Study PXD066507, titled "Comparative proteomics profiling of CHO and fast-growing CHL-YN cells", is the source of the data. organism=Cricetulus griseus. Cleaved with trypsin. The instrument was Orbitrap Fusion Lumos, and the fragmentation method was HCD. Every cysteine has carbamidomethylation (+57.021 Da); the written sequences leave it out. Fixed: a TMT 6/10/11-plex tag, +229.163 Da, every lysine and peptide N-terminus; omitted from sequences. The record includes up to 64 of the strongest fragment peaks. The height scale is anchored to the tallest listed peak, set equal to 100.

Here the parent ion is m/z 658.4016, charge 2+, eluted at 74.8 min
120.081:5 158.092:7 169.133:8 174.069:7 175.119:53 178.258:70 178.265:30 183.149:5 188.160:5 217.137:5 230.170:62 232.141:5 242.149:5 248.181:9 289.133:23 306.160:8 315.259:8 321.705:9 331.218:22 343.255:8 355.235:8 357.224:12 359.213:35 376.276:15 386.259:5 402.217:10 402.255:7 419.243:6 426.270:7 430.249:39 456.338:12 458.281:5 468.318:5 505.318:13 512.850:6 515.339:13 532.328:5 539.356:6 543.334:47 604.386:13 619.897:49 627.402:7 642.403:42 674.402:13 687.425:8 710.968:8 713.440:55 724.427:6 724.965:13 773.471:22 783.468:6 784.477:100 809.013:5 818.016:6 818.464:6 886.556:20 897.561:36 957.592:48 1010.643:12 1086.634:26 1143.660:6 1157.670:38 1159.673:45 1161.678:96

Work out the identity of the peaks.
  175.119 y1 +R
  306.160 y2 +M
  419.243 y3 +L
  532.328 y4 +L
  674.402 y6 +AA
  773.471 y7 +V
  886.556 y8 +I
  957.592 y9 +A
  359.213 b1 +E
  430.249 b2 +A
  543.334 b3 +I
  642.403 b4 +V
  713.440 b5 +A
  784.477 b6 +A
  897.561 b7 +L
  1010.643 b8 +L
  158.092 y1-NH3
  289.133 y2-NH3
  402.217 y3-NH3
  331.218 a1
  402.255 a2
  515.339 a3
  242.149 int. VAA
  355.235 int. AIVA
  230.170 cleaved tag

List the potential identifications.
EAIVAALLMR
Reliability: near certain
Also possible: none close

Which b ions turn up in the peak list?
b1, b2, b3, b4, b5, b6, b7 and b8.

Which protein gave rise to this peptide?
Probable ATP-dependent RNA helicase DDX27 (Ddx27, A0A8C2M796), residues 444 to 453 (not unique: other genes encoding it, 1).

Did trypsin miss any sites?
The peptide contains none.

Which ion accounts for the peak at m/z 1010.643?
m/z 1010.643 is b8: the first 8 residues (EAIVAALL), charge 1+.